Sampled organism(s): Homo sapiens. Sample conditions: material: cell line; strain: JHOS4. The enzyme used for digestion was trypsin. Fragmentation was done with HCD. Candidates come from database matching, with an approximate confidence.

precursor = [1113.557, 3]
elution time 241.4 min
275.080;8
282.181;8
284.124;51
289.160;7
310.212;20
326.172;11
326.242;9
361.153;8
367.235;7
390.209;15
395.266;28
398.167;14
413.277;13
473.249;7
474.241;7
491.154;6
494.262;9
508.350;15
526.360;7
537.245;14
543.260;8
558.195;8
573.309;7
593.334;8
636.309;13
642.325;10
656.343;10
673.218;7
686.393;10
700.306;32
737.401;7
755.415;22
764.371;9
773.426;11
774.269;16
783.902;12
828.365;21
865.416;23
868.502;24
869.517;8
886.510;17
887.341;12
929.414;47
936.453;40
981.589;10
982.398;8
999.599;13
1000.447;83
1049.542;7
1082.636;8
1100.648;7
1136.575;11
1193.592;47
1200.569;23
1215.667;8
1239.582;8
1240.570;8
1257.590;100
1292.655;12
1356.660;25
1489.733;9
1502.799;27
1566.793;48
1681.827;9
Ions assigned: 275.080 int C[Carbamidomethyl]N; 284.124 int PAD; 289.160 y2; 310.212 int PLV; 326.172 int DPL; 326.242 b3; 361.153 int SIC[Carbamidomethyl]; 367.235 int PLVG; 390.209 y3; 395.266 b4-H2O; 398.167 int NPAD; 413.277 b4; 473.249 y4-CH4SO; 474.241 int LSIC[Carbamidomethyl]; 491.154 int TDC[Carbamidomethyl]N; 494.262 int PADPL; 508.350 b5-H2O; 526.360 b5; 537.245 y4; 593.334 int PADPLV; 636.309 y5-CH4SO; 686.393 b6; 700.306 y5; 755.415 b7-H2O; 764.371 y6-CH4SO; 773.426 b7; 783.902 y14^2; 828.365 y6; 865.416 y7-CH4SO; 868.502 b8-H2O; 886.510 b8; 929.414 y7; 936.453 y8-CH4SO; 981.589 b9-H2O; 999.599 b9; 1000.447 y8; 1049.542 y9-CH4SO; 1082.636 b10-H2O; 1100.648 b10; 1136.575 y10-CH4SO; 1193.592 y11-CH4SO; 1200.569 y10; 1215.667 b11; 1239.582 y11-H2O; 1240.570 y11-NH3; 1257.590 y11; 1292.655 y12-CH4SO; 1356.660 y12; 1489.733 b13; 1502.799 y14-CH4SO; 1566.793 y14; 1681.827 y15
Best match: VLLSIC[Carbamidomethyl]SLLTDC[Carbamidomethyl]NPADPLVGSIATQYM[Oxidation]TNR, probability 99%
Elemental formula: C142H236N38O48S3 | Calculated monoisotopic mass: 3337.6356 Da | Cleavages seen: 22 of 29